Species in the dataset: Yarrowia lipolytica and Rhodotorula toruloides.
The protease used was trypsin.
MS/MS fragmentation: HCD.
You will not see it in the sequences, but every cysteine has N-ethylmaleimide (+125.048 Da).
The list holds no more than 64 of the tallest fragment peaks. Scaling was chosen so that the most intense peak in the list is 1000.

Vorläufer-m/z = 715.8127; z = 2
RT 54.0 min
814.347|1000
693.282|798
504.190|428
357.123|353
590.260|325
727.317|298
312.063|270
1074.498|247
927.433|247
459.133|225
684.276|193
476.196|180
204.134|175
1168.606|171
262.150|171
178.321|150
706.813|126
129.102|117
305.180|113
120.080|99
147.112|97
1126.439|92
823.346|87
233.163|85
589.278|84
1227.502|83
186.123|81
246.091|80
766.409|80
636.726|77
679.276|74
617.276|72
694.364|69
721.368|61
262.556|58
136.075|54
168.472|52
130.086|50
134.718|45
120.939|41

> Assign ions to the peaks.
147.11 -> y1 +K, 204.13 -> y2 +G, 305.18 -> y3 +T, 590.26 -> y5 +GC, 727.32 -> y6 +H, 814.35 -> y7 +S, 927.43 -> y8 +I, 1074.50 -> y9 +F, 357.12 -> b2 +CQ, 504.19 -> b3 +F, 617.28 -> b4 +I, 1126.44 -> b8, 1227.50 -> b9 +T, 129.10 -> y1-H2O, 130.09 -> y1-NH3, 186.12 -> y2-H2O, 823.35 -> b6-H2O, 476.20 -> a3, 589.28 -> a4, 706.81 -> parent-H2O²⁺, 120.08 -> imm(F)

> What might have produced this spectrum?
CQFISHGCTGK
Estimated probability: 0.99
Close rivals: none

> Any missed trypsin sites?
Missed sites: 0.

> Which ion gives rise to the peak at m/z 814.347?
The m/z 814.347 peak is y7, meaning the last 7 residues (SHGCTGK), charge 1+.

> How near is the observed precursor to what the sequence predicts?
The m/z calculates to 715.8132, so the error is -0.7 ppm.